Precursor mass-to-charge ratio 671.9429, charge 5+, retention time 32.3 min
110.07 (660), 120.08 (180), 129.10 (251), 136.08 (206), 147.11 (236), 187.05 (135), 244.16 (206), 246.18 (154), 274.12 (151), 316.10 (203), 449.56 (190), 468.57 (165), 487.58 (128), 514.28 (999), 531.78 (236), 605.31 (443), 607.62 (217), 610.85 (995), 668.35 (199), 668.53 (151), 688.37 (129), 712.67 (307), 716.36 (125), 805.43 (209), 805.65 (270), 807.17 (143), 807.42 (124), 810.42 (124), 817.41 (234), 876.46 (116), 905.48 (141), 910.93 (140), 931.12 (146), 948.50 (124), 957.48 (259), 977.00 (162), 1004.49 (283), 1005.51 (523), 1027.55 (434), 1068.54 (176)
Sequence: HGEAARMPLVFHGGSGSELSDIREAVSYGVVK
Match confidence: probable
Mods: none | Molecular formula: C146H231N43O46S | Monoisotopic mass: 3354.6779 Da | Share of listed intensity explained: 62% | From protein: Fructose-bisphosphate aldolase (Amuc_0721, B2UQ23) | Residues: 238-269 | Protein's organism: Akkermansia muciniphila | Neutral mass: 3354.678 Da | Stretches of unproven order: H1-V10, S15-G16, S17-E18, L19-D21, I22-S27, Y28-G29
Annotated peaks:
  110.07 immonium H
  120.08 immonium F
  129.10 y(1)-H2O
  136.08 immonium Y
  147.11 y(1)
  246.18 y(2)
  449.56 b(12)+++
  468.57 b(13)+++
  487.58 b(14)+++
  531.78 b(10)++
  605.31 b(11)++
  607.62 b(18)+++
  610.85 y(11)++
  668.35 prec-H2O^5
  668.53 prec-NH3^5
  712.67 b(21)+++
  716.36 y(21)+++
  876.46 y(16)++
  910.93 b(18)++
  931.12 b(27)+++
  948.50 y(18)++
  977.00 y(19)++
  1004.49 b(29)+++
  1005.51 y(20)++

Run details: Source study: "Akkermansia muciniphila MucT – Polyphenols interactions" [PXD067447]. Species sampled: Akkermansia muciniphila ATCC BAA-835. The sample: strain: MucT (ATCC BAA-835); material: cells; medium: basal medium; treatment: vehicle control; time: 21 h. The proteins had been digested by trypsin. Instrument: Orbitrap Exploris 480, HCD.